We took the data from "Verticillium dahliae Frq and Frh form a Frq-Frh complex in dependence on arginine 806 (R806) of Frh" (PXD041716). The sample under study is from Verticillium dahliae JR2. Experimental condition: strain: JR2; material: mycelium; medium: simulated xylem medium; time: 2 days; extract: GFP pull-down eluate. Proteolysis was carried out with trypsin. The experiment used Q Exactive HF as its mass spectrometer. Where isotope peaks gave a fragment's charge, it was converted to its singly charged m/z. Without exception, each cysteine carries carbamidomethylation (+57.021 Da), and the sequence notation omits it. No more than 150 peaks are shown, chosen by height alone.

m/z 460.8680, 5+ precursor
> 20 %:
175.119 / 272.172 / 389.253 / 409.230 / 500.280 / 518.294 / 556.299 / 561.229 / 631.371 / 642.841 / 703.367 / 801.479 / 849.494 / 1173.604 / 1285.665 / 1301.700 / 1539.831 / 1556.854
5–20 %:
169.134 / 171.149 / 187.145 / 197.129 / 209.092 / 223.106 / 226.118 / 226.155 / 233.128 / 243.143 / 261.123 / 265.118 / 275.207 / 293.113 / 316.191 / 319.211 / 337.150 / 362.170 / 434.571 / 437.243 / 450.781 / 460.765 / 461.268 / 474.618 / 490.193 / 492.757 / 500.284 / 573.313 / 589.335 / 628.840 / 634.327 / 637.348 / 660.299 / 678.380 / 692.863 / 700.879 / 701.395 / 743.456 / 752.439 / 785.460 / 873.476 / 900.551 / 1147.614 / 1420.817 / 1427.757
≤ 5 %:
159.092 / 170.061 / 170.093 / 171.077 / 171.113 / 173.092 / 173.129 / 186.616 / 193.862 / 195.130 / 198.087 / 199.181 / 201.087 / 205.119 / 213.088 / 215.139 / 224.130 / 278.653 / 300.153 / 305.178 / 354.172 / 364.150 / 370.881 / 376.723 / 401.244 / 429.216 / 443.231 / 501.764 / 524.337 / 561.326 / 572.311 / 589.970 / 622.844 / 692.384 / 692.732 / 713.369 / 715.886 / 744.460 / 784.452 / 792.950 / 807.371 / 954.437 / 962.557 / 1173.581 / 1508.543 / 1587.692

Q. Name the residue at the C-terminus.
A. K (lysine).

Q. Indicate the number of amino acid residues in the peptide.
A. 20 residues.

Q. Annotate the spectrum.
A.
186.616 y3-NH3^2
195.130 y3^2
226.155 b2
275.207 y2
316.191 y5^2
362.170 internal PYT
389.253 y3
401.244 y7^2
434.571 b11^3
450.781 y8^2
500.284 y4-H2O
518.294 y4
572.311 b5-NH3
589.335 b5
631.371 y5
642.841 b11-NH3^2
692.384 y18^3
700.879 b12^2
784.452 y7-NH3
801.479 y7
900.551 y8
1147.614 b10-NH3
1301.700 b11
1420.817 y13
1539.831 b14-NH3
1556.854 b14

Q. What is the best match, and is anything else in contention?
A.
#1 KPYTVKYGLNHVVGLIENKK (99%)

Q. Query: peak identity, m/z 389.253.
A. The ion at m/z 389.253 is y3, corresponding to the last 3 residues (NKK), charge 1+.